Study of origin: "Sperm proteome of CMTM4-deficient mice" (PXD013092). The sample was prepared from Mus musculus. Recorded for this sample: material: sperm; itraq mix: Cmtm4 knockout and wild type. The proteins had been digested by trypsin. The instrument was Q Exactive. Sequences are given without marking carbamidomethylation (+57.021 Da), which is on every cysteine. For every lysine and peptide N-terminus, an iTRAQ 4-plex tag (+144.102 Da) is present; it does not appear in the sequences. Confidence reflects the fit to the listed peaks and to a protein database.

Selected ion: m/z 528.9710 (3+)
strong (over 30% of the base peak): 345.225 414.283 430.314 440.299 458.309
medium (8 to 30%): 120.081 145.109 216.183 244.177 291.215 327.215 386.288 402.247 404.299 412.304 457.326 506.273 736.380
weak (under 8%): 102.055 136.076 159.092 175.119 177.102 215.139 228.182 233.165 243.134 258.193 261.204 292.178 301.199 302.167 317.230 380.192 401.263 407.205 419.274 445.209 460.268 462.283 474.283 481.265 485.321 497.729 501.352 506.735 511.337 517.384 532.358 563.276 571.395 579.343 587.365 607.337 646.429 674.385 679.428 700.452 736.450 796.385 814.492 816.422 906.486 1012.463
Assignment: FDVPPANLILWR, 90%
Modifications: only the fixed ones
Molecular formula: C74[13C]3H117N18[15N]O17
Share of listed intensity explained: 13%
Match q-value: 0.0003
Source protein: Ciliary microtubule inner protein 3 (Cimip3, Q8K168)
Organism: Mus musculus
Ions assigned:
| m/z | ion |
|---|---|
| 120.081 | imm F |
| 145.109 | cleaved tag |
| 159.092 | imm W |
| 175.119 | y1 |
| 292.178 | b1 |
| 407.205 | b2 |
| 474.283 | y3 |
| 506.273 | b3 |
| 587.365 | y4 |
| 700.452 | y5 |
| 814.492 | y6 |
Likely co-fragmented peptide: FPAFELGFLQK (3+), giving y1 291.215, y2 419.274, b3 460.268, y3 532.358, b4 607.337, y4 679.428, b5 736.380, y5 736.450, b7 906.486